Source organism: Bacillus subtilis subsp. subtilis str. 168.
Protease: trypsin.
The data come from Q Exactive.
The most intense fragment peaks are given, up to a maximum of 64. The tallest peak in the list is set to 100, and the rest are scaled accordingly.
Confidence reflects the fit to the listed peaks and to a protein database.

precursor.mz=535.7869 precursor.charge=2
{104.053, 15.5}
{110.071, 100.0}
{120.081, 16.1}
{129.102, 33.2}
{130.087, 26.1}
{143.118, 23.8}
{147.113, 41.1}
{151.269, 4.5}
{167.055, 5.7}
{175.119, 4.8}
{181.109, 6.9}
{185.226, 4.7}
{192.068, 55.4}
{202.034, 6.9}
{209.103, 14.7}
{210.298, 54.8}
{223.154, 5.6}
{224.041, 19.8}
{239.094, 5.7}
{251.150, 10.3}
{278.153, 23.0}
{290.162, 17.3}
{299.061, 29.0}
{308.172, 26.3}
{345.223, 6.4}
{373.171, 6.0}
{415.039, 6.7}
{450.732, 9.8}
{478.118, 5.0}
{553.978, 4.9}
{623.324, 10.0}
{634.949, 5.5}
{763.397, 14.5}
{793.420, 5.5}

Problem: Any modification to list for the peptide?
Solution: No reportable modification.

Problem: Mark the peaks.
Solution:
* 110.071 = immonium H
* 147.113 = y1
* 129.102 = y1-H2O
* 308.172 = b3
* 130.087 = y1-NH3
* 143.118 = a2
* 278.153 = y2
* 290.162 = b3-H2O
* 104.053 = immonium M
* 763.397 = y7
* 251.150 = IH internal
* 450.732 = y8++
* 373.171 = DSAV internal
* 223.154 = IH-CO internal
* 793.420 = b8

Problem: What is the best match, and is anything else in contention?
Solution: GIHLDSAVMK
How sure: confident, 99%

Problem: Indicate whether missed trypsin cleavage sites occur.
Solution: None.

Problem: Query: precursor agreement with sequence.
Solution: Theory gives m/z 535.7868; the error is then +0.2 ppm.

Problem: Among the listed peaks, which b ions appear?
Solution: b3 and b8.

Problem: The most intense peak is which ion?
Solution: The ion immonium H accounts for m/z 110.071: the immonium ion of histidine.